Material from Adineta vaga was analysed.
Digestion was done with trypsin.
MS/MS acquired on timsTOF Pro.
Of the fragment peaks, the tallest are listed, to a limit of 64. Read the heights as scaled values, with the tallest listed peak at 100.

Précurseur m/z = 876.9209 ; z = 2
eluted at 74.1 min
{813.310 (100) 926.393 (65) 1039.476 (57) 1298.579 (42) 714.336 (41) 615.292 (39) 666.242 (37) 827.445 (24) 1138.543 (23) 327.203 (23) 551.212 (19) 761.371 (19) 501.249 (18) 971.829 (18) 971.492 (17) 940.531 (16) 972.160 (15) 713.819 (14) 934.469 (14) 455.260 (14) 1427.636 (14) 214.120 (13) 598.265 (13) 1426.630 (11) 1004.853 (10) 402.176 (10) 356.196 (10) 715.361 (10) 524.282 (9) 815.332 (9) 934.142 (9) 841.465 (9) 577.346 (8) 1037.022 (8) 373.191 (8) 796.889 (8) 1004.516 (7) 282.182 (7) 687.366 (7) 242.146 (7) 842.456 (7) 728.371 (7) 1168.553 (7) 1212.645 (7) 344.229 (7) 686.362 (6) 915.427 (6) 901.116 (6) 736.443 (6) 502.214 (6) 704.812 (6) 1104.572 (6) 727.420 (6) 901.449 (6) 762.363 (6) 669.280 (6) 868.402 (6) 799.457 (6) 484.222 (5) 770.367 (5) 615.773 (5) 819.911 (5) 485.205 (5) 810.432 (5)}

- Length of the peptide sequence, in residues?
  14 amino acid residues.

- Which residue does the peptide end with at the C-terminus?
  Lysine, i.e. K.

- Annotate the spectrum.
  551.212: y(4)
666.242: y(5)
813.310: y(6)
926.393: y(7)
1039.476: y(8)
1138.543: y(9)
1298.579: y(10)
1426.630: y(11)
713.819: y(11)++
770.367: y(12)++
214.120: b(2)
327.203: b(3)
455.260: b(4)
615.292: b(5)
827.445: b(7)
940.531: b(8)
704.812: y(11)-H2O++
598.265: b(5)-NH3
868.402: parent-NH3++
356.196: internal NLQ
373.191: internal C(+57.02)VL
501.249: internal LQC(+57.02)V
1427.636: y(11) iso1

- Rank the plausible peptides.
  1. VNLQC(+57.02)VLLFDC(+57.02)DEK | high

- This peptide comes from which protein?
  adenylate kinase (IZO911_LOCUS23997, A0A814QEX6, Adineta steineri), residues 110 to 123; the same sequence is also encoded elsewhere (other genes: 3).

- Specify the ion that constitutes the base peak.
  m/z 813.310 corresponds to y(6), i.e. the last 6 residues (FDCDEK), charge 1+.